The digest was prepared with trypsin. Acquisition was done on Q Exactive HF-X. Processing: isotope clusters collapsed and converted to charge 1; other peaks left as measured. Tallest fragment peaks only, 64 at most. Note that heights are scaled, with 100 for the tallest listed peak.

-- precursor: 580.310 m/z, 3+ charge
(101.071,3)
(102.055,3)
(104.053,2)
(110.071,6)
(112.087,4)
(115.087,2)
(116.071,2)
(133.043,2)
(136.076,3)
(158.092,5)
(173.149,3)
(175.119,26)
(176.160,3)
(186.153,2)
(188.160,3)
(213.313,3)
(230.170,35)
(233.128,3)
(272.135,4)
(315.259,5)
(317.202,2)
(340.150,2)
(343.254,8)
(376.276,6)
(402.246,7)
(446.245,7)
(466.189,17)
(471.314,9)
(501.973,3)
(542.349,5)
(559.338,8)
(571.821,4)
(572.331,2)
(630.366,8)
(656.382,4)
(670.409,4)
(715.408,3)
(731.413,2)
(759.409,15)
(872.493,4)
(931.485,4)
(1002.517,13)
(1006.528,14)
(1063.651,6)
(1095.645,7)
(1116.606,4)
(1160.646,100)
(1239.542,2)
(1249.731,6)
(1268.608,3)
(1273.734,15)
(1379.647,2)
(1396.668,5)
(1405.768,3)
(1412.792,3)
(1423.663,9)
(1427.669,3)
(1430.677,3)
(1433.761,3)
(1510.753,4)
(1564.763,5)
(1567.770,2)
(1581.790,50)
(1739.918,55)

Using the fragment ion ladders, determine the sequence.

The precursor at m/z 580.310, charge 3+, has a neutral mass of 1737.908 Da.

y ions: C-terminus first, starting mass water plus a proton (19.018):
y1 175.119: +156.101 = R
y3 466.189: +291.070 = possibly C(+57.02) + M
y? 1268.608: +802.419 = an unassigned stretch
y? 1396.668: +128.060 = Q
Going from the last y ion to the whole peptide (MH+): 342.25 = L/I with the terminal +229.16

b ladder from the N-terminus, baseline proton = 1.007:
b1 343.254: +342.247 = L/I with the terminal +229.16
b2 471.314: +128.060 = Q
b3 542.349: +71.035 = A
b4 670.409: +128.060 = Q
b? 1273.734: +603.325 = an unassigned stretch
b? 1433.761: +160.027 = C(+57.02)
From the final b ion to the full peptide (MH+, water subtracted): 287.14 = possibly M + R, or T + W

Across the two ladders, b 1433.761 to the complement of y 175.119: 131.04 = M

These singly charged ions give only part of the sequence: [TMT6plex]-LQAQ[gap 603.325]C[Carbamidomethyl]MR. Leu and Ile weigh the same, so both are written L.

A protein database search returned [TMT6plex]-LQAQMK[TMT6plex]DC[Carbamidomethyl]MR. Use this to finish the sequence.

- MK[TMT6plex]D: calculated 603.325, observed 603.325
The peptide's calculated mass is 1737.909 Da.

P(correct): 0.99
Interpreted peaks: 101.07 (imm. Q), 104.05 (imm. M), 112.09 (imm. R-NH3), 133.04 (imm. C(cam)), 158.09 (y1-NH3), 175.12 (y1), 230.17 (cleaved tag), 315.26 (a1), 343.25 (b1), 466.19 (y3), 471.31 (b2), 542.35 (b3), 670.41 (b4), 1268.61 (y8), 1273.73 (b7), 1379.65 (y9-NH3), 1396.67 (y9), 1405.77 (a8), 1433.76 (b8)